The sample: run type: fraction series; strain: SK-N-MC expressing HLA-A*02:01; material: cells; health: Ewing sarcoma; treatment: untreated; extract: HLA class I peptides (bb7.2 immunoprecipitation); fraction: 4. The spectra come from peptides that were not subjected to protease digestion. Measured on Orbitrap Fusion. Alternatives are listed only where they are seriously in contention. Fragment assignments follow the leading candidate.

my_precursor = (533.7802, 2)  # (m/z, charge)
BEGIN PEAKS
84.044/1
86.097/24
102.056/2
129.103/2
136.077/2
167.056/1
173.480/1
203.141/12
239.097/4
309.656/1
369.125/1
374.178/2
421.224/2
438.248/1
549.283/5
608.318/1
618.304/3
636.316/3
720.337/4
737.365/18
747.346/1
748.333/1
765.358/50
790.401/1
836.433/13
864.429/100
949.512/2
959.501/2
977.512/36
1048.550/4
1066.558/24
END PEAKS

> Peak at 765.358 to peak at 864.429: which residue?
Gap 99.071: valine (V), residue mass 99.068.

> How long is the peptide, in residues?
The peptide has 9 residues.

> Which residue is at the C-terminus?
It is alanine (A).

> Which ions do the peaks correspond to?
m/z 203.141: y2
m/z 421.224: b3
m/z 549.283: b4
m/z 636.316: b5
m/z 765.358: b6
m/z 864.429: b7
m/z 977.512: b8
m/z 618.304: b5-H2O
m/z 309.656: b5-H2O++
m/z 747.346: b6-H2O
m/z 748.333: b6-NH3
m/z 374.178: b6-H2O++
m/z 959.501: b8-H2O
m/z 608.318: a5
m/z 737.365: a6
m/z 836.433: a7
m/z 1066.558: prec
m/z 84.044: E-H2O immonium
m/z 86.097: L/I immonium
m/z 102.056: E immonium
m/z 136.077: Y immonium

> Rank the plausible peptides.
RTYQSEVLA (near certain)

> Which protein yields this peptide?
Oncostatin-M-specific receptor subunit beta (OSMR, Q99650), residues 19 to 27.

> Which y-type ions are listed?
y2.

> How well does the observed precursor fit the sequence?
Calculation gives m/z 533.7800, hence an error of +0.4 ppm.